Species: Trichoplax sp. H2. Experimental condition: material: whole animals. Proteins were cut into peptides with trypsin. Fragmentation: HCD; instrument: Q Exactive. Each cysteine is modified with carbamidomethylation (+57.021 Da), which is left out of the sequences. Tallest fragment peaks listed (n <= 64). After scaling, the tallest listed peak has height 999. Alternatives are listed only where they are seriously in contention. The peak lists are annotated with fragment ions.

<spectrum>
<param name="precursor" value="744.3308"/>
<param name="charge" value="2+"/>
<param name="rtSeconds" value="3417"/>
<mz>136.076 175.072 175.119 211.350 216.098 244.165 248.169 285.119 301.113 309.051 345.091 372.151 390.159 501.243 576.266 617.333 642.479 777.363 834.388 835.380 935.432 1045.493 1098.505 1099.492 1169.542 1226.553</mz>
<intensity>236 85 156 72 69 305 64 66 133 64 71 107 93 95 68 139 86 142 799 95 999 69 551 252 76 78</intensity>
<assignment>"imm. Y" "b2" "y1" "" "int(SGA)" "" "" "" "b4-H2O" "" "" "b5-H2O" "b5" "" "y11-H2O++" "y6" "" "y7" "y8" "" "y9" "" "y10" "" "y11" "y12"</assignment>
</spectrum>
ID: SSSGAYTGCSAANVR
How sure: 99%
Mods: only the fixed ones
Chemical formula: C58H94N20O24S
Calculated monoisotopic mass: 1486.6471 Da
Mass error: -0.0 ppm
Matched intensity: 75%
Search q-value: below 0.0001
Observed mass: 1486.647 Da
Stretches of unproven order: S10-V14